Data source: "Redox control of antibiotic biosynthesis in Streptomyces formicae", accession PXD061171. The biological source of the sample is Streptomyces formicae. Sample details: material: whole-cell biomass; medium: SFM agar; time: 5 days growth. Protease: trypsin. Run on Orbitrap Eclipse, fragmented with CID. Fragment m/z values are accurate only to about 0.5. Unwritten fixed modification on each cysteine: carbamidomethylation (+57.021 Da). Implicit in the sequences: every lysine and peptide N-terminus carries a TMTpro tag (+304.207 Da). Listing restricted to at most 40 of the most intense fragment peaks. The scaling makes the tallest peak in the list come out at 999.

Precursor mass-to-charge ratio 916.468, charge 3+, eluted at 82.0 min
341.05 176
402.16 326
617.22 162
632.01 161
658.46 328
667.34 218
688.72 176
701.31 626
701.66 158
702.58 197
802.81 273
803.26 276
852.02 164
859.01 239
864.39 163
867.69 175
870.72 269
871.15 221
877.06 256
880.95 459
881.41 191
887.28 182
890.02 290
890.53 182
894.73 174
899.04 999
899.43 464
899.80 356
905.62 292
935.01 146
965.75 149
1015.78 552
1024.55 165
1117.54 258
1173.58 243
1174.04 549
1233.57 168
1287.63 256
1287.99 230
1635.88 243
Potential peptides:
1. LVDEAGTELTEDGPESVGEIQVR (prob. 60%)
2. another sequence or form (prob. 40%)
Measured neutral mass: 2746.382 Da
Labelled peaks: 402.16 -> y3; 667.34 -> b10 2+; 701.31 -> y6; 887.28 -> y8; 965.75 -> b16-H2O 2+; 1117.54 -> b19 2+; 1174.04 -> b20 2+; 1287.63 -> b22 2+